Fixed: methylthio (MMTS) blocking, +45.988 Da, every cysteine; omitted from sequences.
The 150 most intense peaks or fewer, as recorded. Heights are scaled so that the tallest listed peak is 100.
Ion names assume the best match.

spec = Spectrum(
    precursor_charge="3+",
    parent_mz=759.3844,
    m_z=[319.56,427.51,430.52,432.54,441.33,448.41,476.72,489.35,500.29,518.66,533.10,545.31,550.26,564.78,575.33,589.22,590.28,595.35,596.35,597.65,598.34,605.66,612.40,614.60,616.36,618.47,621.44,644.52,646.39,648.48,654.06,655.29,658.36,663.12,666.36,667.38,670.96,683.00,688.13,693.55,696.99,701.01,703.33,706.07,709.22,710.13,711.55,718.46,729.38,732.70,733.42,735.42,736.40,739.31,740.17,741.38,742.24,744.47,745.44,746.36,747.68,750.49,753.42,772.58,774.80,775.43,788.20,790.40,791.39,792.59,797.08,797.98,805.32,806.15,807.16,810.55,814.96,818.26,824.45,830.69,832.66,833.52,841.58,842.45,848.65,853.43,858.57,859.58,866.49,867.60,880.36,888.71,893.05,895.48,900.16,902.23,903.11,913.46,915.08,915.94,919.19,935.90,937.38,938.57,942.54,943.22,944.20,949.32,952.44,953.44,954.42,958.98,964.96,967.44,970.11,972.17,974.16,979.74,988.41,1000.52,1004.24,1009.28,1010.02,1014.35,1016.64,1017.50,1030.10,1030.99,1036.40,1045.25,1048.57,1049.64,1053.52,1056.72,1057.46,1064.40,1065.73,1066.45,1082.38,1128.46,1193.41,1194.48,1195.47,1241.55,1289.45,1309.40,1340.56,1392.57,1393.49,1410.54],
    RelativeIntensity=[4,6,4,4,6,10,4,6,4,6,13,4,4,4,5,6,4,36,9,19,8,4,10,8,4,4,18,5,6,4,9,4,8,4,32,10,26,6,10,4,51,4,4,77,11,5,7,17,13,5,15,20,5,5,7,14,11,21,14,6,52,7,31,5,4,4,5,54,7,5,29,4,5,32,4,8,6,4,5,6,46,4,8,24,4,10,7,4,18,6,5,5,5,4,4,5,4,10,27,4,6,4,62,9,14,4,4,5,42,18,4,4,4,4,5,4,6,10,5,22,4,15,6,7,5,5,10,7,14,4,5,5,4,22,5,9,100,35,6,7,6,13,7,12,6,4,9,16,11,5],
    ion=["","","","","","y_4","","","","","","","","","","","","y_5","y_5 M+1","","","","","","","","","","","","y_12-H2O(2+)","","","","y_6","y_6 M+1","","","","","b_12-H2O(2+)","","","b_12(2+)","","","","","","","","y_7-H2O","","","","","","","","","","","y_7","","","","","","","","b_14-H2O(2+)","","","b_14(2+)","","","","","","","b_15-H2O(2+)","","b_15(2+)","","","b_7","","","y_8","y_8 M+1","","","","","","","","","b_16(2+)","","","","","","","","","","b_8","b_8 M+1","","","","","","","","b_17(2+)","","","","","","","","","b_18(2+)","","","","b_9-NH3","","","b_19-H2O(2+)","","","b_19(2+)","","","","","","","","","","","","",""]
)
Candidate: [-17.0265]-QLITHNYVLEDTLSAFETAK
Estimated confidence: very strong
PTMs: cyclisation to pyroglutamate on the N-terminus
Formula: C103H158N24O34
Error: -2.6 ppm
Share of listed intensity explained: 39%
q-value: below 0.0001
Protein: Sorbitol dehydrogenase (BEMITA_LOCUS1160, A0A9P0A074)
Order not fixed by the main ion series: Q1-Y7, L9-T12

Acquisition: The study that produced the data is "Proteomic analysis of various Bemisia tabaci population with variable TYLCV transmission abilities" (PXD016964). The biological source of the sample is Bemisia tabaci. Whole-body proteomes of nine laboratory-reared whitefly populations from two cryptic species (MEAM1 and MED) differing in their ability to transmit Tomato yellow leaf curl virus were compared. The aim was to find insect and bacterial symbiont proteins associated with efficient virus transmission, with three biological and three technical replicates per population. Conditions of this sample: material: whole adult insects; medium: cotton seedlings. The proteins were cleaved with trypsin. Mass spectrometer used: LTQ Orbitrap Velos. Low-resolution MS/MS; allow 0.5 m/z on fragment masses.